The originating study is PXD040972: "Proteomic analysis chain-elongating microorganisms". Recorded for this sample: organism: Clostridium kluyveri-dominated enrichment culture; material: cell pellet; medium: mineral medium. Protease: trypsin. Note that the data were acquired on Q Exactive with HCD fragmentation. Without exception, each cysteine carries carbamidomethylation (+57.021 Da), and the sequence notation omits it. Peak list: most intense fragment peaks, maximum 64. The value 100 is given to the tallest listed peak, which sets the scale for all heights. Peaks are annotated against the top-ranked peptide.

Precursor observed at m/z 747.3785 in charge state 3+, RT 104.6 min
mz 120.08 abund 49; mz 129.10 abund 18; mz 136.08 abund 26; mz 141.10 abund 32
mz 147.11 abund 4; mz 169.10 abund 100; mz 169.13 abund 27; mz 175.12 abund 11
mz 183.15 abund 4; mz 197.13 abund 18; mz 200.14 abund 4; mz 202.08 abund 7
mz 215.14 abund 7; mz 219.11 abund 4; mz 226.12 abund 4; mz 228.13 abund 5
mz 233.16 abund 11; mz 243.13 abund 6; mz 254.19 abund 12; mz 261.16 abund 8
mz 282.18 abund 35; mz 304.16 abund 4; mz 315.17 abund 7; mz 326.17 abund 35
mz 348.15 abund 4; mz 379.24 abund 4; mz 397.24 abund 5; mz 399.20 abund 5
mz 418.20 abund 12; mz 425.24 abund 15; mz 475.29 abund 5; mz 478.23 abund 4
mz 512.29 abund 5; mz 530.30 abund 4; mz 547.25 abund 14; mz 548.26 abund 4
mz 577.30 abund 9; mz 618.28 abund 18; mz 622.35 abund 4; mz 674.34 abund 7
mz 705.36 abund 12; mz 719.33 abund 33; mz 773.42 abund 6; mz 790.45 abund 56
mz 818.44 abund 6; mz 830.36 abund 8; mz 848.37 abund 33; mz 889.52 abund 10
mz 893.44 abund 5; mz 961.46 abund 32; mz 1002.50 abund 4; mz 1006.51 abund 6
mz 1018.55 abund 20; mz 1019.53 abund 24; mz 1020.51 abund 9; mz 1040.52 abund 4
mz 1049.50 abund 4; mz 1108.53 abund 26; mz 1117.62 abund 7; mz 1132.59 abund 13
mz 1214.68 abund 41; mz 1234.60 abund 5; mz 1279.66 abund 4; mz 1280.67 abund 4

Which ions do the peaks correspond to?
mz,ion
120.08,F immonium
136.08,Y immonium
175.12,y1
304.16,y2
315.17,b3
418.20,y3
478.23,b4
547.25,y4
577.30,b5
618.28,y5
705.36,b6
719.33,y6
790.45,a7
818.44,b7
830.36,y7-H2O
848.37,y7
961.46,y8
1108.53,y9
1132.59,b10
1279.66,b11
1280.67,b11 13C

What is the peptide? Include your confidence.
KEGYVQISNIFLETAENER [secure, 99%]

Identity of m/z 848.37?
For m/z 848.37, the assignment is y7: the last 7 residues (ETAENER), charge 1+.